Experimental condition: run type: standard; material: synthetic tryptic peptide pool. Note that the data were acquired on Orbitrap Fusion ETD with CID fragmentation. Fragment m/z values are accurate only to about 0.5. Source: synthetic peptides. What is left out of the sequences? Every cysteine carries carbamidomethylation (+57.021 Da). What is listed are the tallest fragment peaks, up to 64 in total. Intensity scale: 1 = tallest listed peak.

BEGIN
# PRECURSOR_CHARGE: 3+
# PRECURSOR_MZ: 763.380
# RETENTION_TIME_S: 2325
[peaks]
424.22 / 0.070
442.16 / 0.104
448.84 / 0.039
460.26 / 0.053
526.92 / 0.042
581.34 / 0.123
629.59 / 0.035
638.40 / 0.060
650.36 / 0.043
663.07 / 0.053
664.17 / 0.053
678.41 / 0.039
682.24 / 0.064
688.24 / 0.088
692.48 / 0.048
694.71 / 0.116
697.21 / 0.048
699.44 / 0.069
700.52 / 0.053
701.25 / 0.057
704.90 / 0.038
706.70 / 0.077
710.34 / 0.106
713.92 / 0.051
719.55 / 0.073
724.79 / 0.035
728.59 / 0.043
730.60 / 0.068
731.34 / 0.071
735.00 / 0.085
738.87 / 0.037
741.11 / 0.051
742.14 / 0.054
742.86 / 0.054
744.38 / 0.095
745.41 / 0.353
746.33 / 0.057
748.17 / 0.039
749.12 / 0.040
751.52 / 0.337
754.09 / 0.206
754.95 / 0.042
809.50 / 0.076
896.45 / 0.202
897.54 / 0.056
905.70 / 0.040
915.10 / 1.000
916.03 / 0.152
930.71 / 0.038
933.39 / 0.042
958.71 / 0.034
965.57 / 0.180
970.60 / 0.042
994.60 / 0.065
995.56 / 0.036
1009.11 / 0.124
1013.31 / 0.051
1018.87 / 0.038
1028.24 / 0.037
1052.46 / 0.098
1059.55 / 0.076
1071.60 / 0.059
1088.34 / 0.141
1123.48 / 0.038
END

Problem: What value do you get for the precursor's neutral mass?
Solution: Computed: 2287.118 Da. Method: (m/z − 1.00728) × 3.

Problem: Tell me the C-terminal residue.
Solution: Lysine, i.e. K.

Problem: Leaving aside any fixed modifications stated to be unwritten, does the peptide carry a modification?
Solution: No, none to report.

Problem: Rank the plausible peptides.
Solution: LGTSTPCDSFGIGVSVEPHLSK [99%]

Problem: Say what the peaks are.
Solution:
442.16  b(5)-H2O
460.26  b(5)
581.34  y(5)
710.34  y(6)
809.50  y(7)
896.45  y(8)
897.54  y(8) iso1
915.10  y(17)++
965.57  y(18)++
1009.11  y(19)++
1052.46  y(10)
1059.55  y(20)++
1071.60  b(21)++
1088.34  y(21)++
1123.48  b(11)

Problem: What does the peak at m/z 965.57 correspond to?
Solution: The ion at m/z 965.57 is y(18)++, corresponding to the last 18 residues (TPCDSFGIGVSVEPHLSK), charge 2+.

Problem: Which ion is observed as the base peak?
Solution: m/z 915.10, ion y(17)++, the last 17 residues (PCDSFGIGVSVEPHLSK), charge 2+.